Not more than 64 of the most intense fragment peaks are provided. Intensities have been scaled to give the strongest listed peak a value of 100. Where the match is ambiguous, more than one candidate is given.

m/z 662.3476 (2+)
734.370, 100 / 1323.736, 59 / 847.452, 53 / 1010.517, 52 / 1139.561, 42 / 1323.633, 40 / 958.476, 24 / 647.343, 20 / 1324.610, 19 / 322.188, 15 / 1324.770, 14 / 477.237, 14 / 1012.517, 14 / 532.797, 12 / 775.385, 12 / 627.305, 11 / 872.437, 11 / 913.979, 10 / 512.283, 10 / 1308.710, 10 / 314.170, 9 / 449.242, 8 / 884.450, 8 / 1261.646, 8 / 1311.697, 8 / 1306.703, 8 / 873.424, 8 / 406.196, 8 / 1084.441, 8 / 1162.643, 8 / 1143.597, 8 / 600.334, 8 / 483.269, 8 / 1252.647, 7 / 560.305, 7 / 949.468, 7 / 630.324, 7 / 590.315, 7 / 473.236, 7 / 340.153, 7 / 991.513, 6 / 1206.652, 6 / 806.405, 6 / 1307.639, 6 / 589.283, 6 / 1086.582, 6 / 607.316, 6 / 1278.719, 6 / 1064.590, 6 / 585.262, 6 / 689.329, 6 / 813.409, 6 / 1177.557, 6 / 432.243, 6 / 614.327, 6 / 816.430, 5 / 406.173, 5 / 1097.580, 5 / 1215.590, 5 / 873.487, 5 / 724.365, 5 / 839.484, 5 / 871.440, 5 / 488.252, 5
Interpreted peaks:
432.243	y4
560.305	y5 +Q
647.343	y6 +S
734.370	y7 +S
847.452	y8 +L
1010.517	y9 +Y
1139.561	y10 +E
1252.647	y11 +L
314.170	b3 +ALE
477.237	b4 +Y
590.315	b5 +L
949.468	b9
449.242	a4
406.196	int LEY
Possible sequences: {"ALEYLSSQGLKD": "almost certain"}
Chemical formula: C58H94N14O21 | Theoretical neutral mass: 1322.6718 Da | Backbone bonds with an ion: 9 of 11 | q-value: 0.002 | From protein: Rhodanese-like domain-containing protein (D1632_14205, A0A3M7L805) | Position in protein: 67-78 | Species: Chryseobacterium nematophagum | Neutral mass: 1322.681 Da | Order not fixed by the main ion series: L10-D12

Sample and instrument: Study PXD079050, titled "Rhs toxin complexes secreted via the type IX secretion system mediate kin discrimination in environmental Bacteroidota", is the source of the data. Taxonomy: Chryseobacterium nematophagum. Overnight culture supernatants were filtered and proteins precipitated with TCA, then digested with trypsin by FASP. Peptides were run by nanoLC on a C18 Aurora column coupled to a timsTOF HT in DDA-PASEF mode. Experimental condition: material: culture supernatant (secreted proteins); time: overnight culture; extract: TCA precipitation. Peptides were produced with trypsin as the protease. What were the spectra measured on? timsTOF HT.